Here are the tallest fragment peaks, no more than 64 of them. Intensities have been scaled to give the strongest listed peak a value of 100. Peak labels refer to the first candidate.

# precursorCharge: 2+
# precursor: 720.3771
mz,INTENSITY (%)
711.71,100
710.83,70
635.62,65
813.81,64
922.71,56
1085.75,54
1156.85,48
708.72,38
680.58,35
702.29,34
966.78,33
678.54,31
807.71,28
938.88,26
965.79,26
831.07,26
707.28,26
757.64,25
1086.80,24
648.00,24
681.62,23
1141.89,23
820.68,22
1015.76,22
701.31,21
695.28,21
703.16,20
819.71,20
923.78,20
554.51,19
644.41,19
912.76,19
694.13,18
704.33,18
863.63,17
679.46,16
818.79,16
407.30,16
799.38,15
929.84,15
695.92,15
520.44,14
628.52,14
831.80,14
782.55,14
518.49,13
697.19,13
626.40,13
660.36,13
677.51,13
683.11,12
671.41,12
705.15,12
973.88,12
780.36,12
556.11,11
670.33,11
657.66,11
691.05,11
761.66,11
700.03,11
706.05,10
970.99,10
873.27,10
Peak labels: 407.30 = y3, 520.44 = y4, 678.54 = y6, 807.71 = y7, 922.71 = y8, 1085.75 = y9, 1156.85 = y10, 635.62 = y11++, 518.49 = b5, 819.71 = b8, 1015.76 = b10-H2O, 711.71 = p-H2O++, 679.46 = y6 M+1, 923.78 = y8 M+1, 1086.80 = y9 M+1
Possible peptides: {"VAIAYDEGTIM[+15.9949]IK": "99%"}
Monoisotopic mass: 1438.7378 Da | Precursor mass error: +1.3 ppm | Matched intensity: 35% | Bonds covered: 9 of 12 | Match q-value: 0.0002 | Precursor neutral mass: 1438.740 Da | Order not shown by the fragments: V1-A2, M11-K13

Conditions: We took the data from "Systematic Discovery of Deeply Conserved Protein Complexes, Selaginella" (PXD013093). Species sampled: Selaginella moellendorffii. Sample conditions: run type: fraction series; material: green tissue; extract: native protein extract, size exclusion chromatography; fraction: SEC fraction 06. Digestion protease: trypsin. The data come from Orbitrap Fusion Lumos. Fragment m/z values are accurate only to about 0.5.